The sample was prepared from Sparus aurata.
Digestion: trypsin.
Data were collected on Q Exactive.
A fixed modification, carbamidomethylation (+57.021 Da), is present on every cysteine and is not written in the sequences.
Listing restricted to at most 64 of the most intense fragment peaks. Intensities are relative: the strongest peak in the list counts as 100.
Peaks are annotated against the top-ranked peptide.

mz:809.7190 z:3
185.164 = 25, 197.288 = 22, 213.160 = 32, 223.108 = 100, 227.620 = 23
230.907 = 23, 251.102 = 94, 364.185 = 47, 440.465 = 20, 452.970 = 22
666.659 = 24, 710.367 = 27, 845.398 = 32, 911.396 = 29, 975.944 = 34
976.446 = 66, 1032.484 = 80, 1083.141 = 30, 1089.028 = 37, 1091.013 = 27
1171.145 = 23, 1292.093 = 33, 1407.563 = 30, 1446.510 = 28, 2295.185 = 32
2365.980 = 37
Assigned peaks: 710.367 -> y6, 845.398 -> y14 2+, 975.944 -> y16 2+ +TC, 1032.484 -> y17 2+ +L, 1089.028 -> y18 2+ +I, 251.102 -> b2 +SY, 364.185 -> b3 +I, 223.108 -> a2, 185.164 -> VL-CO internal, 213.160 -> VL internal, 976.446 -> y16 2+ isotope
Assignment: SYILTCEHDVLRDDGLMYAR
Match confidence: 90%
Alternative assignments: none in contention
Mods: only the fixed ones
Molecular formula: C104H163N29O34S2
Calculated mass: 2426.1359 Da
Mass error: -0.3 ppm
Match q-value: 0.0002
Protein match: Neutral cholesterol ester hydrolase 1 (nceh1a, A0A671WPV2)
Residues: 347-366
Taxon: Sparus aurata
Precursor neutral mass: 2426.135 Da